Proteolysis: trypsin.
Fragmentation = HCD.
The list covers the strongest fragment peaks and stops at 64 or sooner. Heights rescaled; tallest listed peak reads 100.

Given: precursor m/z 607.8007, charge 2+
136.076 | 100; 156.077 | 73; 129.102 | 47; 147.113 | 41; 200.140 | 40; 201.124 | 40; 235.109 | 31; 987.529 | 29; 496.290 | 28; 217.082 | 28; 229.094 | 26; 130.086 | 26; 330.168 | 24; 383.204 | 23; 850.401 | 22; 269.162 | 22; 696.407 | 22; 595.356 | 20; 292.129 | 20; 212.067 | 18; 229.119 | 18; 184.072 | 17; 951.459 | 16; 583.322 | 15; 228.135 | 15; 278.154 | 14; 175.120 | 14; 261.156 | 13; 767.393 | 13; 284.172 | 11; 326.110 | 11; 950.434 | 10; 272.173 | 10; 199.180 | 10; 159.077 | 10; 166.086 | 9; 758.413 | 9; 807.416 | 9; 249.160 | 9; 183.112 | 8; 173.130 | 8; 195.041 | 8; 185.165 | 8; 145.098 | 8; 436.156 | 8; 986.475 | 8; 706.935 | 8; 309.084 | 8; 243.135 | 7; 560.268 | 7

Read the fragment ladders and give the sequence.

Precursor m/z 607.8007, charge 2+, neutral mass 1213.587 Da.

y series, read from the C-terminus, beginning at water plus a proton (19.018):
y1 156.077: +137.059 = H
y2 269.162: +113.085 = L/I
y3 383.204: +114.042 = N
y4 496.290: +113.086 = L/I
y5 595.356: +99.066 = V
y6 758.413: +163.057 = Y
Going from the last y ion to the whole peptide (MH+): 456.18 = residues not identified by this step

Result: [456.18]YVLNLH, incomplete where a mass is shown. Leu and Ile weigh the same, so both are written L.

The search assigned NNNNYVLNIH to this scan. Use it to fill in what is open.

The gap of 456.18 is NNNN, calculated 456.172.
Total: 1213.584 Da calculated, 1213.587 Da from the precursor.

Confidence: high
Ion assignments:
156.077,y1
269.162,y2
383.204,y3
496.290,y4
595.356,y5
758.413,y6
229.094,b2
212.067,b2-NH3
326.110,b3-NH3
136.076,imm. Y